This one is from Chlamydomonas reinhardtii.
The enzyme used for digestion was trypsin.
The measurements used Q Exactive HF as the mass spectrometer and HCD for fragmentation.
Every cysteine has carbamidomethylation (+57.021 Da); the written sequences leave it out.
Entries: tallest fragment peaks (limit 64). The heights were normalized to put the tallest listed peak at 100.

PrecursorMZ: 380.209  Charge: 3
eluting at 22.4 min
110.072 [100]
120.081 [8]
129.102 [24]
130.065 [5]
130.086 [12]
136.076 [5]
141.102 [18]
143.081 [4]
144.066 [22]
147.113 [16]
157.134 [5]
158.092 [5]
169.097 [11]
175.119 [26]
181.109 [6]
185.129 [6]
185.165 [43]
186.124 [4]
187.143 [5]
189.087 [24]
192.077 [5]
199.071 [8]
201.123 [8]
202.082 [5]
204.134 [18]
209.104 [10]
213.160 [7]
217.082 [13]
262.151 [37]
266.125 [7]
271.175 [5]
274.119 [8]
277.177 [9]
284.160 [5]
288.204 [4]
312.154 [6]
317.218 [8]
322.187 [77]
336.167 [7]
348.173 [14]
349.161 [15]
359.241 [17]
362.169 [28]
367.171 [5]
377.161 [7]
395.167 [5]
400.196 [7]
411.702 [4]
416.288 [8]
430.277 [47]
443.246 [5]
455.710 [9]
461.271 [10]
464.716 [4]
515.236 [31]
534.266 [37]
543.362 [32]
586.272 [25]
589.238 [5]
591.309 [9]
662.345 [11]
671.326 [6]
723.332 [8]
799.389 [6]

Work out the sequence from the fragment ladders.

The precursor has m/z 380.209 and charge 3+, which gives a neutral mass of 1137.605 Da.

For the y series, read from the C-terminus and start from water plus a proton (19.018):
y1 147.113: +128.095 = K
y2 204.134: +57.021 = G
y3 317.218: +113.084 = L/I
y4 416.288: +99.070 = V
From the last y ion up to MH+: 722.32 = an open gap

From the N-terminus, the b series, with one proton (1.007) as its origin:
b ion 515.236: +514.229 = an open gap
b ion 586.272: +71.036 = A
b ion 723.332: +137.060 = H

Combined: {514.229}AHVLGK. These steps give only the mass of each gap. Leu and Ile weigh the same, so both are written L.

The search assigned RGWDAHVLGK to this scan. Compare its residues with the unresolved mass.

RGWD accounts for the 514.229 gap (calc. 514.229).
The whole peptide comes to 1137.604 Da, against 1137.605 measured.

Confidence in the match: near certain
Fragment ions: 147.113 = y1 | 204.134 = y2 | 317.218 = y3 | 416.288 = y4 | 277.177 = y5^2 | 515.236 = b4 | 586.272 = b5 | 723.332 = b6 | 362.169 = b6^2 | 411.702 = b7^2 | 129.102 = y1-18 | 130.086 = y1-17 | 186.124 = y2-18 | 110.072 = Imm-H